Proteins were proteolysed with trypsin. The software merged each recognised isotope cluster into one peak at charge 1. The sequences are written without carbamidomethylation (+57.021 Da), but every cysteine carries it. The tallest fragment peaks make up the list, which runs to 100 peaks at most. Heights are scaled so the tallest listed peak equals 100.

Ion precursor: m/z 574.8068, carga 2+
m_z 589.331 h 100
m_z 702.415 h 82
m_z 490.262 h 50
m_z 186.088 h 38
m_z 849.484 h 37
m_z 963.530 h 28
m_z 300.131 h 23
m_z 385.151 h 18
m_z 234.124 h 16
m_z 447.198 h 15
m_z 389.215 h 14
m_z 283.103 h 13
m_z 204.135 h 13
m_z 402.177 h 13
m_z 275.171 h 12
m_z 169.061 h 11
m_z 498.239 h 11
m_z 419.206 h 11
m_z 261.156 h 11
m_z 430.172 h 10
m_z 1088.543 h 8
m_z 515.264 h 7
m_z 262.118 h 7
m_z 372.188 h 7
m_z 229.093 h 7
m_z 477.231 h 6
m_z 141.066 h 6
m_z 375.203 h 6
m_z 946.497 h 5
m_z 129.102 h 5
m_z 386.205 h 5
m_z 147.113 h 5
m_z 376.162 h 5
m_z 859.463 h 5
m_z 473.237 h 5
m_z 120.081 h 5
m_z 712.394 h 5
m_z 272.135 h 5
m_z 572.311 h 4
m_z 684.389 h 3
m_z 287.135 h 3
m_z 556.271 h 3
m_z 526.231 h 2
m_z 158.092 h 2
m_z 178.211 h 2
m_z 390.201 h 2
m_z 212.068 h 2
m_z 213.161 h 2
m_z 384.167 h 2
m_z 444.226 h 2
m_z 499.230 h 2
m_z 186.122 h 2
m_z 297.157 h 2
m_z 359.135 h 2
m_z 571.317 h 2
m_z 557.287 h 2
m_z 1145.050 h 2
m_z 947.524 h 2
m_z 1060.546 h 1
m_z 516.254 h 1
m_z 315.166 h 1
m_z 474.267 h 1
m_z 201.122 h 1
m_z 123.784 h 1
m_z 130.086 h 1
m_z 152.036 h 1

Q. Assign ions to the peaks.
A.
- y1, 147.113
- y2, 204.135
- y3, 275.171
- y4, 389.215
- y5, 490.262
- y6, 589.331
- y7, 702.415
- y8, 849.484
- y9, 963.530
- b2, 186.088
- b3, 300.131
- b4, 447.198
- y1-H2O, 129.102
- y1-NH3, 130.086
- y2-H2O, 186.122
- y4-NH3, 372.188
- y5-NH3, 473.237
- y6-H2O, 571.317
- y9-NH3, 946.497
- y10-NH3, 1060.546
- b2-NH3, 169.061
- b3-NH3, 283.103
- b4-NH3, 430.172
- a2, 158.092
- a3, 272.135
- a4, 419.206
- VT internal, 201.122
- IV internal, 213.161
- NN internal, 229.093
- NF-CO internal, 234.124
- NF internal, 262.118
- TNA internal, 287.135
- VTN-H2O internal, 297.157
- VTN internal, 315.166
- NFI internal, 375.203
- NNF internal, 376.162
- VTNA internal, 386.205
- imm(F), 120.081

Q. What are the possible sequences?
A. ANNFIVTNAGK
P(correct): 99%
Competing matches: none close

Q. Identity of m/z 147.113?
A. m/z 147.113 represents y1, namely the last residue (K), charge 1+.

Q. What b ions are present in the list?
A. b2, b3 and b4.

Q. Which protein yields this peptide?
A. Programmed cell death protein 2 (LOC113495119, A0A7E5VML1, Trichoplusia ni), residues 180 to 190.

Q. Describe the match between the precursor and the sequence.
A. Calculated m/z 574.8066 implies an error of +0.4 ppm.